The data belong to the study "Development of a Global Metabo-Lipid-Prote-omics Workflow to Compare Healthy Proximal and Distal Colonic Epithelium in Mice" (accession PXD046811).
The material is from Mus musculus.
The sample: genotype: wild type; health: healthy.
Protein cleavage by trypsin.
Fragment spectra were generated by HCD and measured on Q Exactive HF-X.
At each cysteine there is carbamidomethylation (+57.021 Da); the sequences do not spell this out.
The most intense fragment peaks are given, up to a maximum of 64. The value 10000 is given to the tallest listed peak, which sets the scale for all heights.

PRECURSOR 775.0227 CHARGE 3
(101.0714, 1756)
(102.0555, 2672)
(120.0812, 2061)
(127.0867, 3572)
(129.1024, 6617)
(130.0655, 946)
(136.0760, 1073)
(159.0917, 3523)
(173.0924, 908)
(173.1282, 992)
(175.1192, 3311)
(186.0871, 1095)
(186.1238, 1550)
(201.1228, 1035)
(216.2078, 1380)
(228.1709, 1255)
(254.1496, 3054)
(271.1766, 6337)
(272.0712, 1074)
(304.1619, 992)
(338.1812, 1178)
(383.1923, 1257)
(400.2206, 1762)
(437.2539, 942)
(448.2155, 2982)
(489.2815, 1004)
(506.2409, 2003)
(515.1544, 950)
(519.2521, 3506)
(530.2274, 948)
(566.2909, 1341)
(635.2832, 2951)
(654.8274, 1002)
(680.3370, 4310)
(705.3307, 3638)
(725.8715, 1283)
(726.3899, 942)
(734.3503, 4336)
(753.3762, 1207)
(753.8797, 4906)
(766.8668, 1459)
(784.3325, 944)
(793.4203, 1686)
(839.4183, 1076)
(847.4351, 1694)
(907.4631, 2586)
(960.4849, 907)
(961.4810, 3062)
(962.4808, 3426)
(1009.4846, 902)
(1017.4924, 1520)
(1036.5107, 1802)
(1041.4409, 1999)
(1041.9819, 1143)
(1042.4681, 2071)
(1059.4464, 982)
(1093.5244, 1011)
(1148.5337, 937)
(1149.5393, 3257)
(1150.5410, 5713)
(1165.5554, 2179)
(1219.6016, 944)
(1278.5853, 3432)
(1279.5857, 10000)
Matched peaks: 175.1192 [y1]; 338.1812 [y2]; 437.2539 [y3]; 566.2909 [y4]; 680.3370 [y5]; 793.4203 [y6]; 907.4631 [y7]; 1036.5107 [y8]; 1165.5554 [y9]; 839.4183 [y13²⁺]; 1017.4924 [y16²⁺]; 1059.4464 [b8]; 530.2274 [b8²⁺]; 1148.5337 [y9-NH3]; 272.0712 [b2-H2O]; 515.1544 [b4-H2O]; 784.3325 [b6-H2O]; 1041.4409 [b8-H2O]; 635.2832 [b10-H2O²⁺]; 102.0555 [a1]; 101.0714 [imm(Q)]; 136.0760 [imm(Y)]
Peptide candidates:
1. ECDQLRQEVEENLNEVYR, probability 99%
Mods: only the fixed ones
Elemental formula: C95H151N29O37S
Calculated monoisotopic mass: 2322.0546 Da
Precursor error: -3.6 ppm
Intensity explained: 27%
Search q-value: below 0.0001
From protein: Integrin beta-4 (Itgb4, A2A863)
Observed mass: 2322.046 Da
Order not shown by the fragments: E1-C2, D3-L5, R6-E8